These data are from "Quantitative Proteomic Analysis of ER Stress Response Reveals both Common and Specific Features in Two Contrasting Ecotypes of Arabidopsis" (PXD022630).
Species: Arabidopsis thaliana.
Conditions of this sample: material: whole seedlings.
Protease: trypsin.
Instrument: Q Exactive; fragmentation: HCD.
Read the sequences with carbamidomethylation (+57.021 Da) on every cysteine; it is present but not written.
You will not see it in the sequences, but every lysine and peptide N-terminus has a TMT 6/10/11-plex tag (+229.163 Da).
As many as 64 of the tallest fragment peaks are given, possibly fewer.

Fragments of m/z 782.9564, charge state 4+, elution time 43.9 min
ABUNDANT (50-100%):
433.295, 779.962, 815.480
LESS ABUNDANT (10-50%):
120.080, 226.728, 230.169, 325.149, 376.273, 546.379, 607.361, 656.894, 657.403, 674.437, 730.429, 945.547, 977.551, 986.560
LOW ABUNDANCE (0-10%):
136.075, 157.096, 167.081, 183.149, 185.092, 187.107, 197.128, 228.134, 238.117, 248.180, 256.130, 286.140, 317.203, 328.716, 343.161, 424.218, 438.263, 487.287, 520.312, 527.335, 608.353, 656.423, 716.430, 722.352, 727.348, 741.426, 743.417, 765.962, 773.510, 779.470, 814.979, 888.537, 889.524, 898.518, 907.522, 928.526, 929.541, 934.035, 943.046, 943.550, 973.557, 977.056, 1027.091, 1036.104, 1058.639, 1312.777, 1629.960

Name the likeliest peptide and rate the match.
{"SPLVDKDVFVAPSASVIGDVQIGK": "99%"}

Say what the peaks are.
[(376.273, "y(1)"), (433.295, "y(2)"), (546.379, "y(3)"), (674.437, "y(4)"), (773.510, "y(5)"), (888.537, "y(6)"), (945.547, "y(7)"), (1058.639, "y(8)"), (317.203, "b(1)"), (527.335, "b(3)"), (741.426, "b(5)"), (607.361, "b(7) 2+"), (1312.777, "b(8)"), (656.894, "b(8) 2+"), (730.429, "b(9) 2+"), (779.962, "b(10) 2+"), (1629.960, "b(11)"), (815.480, "b(11) 2+"), (907.522, "b(13) 2+"), (943.046, "b(14) 2+"), (986.560, "b(15) 2+"), (1036.104, "b(16) 2+"), (656.423, "y(4)-H2O"), (657.403, "y(4)-NH3"), (928.526, "y(7)-NH3"), (898.518, "b(13)-H2O 2+"), (934.035, "b(14)-H2O 2+"), (977.551, "b(15)-H2O 2+"), (1027.091, "b(16)-H2O 2+"), (157.096, "PS-CO internal"), (167.081, "PS-H2O internal"), (185.092, "PS internal"), (187.107, "SV internal"), (228.134, "VQ internal"), (238.117, "APS-H2O internal"), (256.130, "APS internal"), (286.140, "IGD internal"), (343.161, "DVQ internal"), (120.080, "imm F"), (230.169, "whole tag"), (929.541, "y(7)-NH3 isotope"), (943.550, "b(14) 2+ isotope")]